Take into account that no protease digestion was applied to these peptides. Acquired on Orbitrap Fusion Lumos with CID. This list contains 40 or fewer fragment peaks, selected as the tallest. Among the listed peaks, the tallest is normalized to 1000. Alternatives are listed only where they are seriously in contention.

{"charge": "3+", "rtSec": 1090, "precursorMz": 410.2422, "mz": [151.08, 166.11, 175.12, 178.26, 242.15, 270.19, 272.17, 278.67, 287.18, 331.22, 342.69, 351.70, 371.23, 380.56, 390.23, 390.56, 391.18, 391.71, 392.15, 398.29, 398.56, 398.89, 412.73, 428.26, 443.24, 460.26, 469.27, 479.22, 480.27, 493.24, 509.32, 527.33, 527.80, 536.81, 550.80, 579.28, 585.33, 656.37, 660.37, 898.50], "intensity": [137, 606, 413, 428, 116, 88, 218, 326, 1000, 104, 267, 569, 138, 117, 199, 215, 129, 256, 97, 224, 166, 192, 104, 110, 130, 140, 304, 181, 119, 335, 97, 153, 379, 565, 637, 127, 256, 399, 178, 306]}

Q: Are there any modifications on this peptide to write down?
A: No, nothing to report.

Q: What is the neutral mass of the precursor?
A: 1227.705 Da. Working: subtract the proton mass 1.00728 from the m/z, then multiply by 3.

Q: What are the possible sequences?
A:
* RLKEEIERR 99%

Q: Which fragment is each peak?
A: 287.18 is y4++, 166.11 is y2++, 351.70 is y5++, 536.81 is y8++, 175.12 is y1, 656.37 is b5, 527.80 is b8++, 898.50 is b7, 342.69 is y5-H2O++, 398.29 is b3, 527.33 is b4, 460.26 is y3, 443.24 is y3-NH3, 480.27 is y7++, 331.22 is y2, 509.32 is b4-H2O, 270.19 is b2

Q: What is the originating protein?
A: Caldesmon (CALD1, Q05682), residues 603 to 611.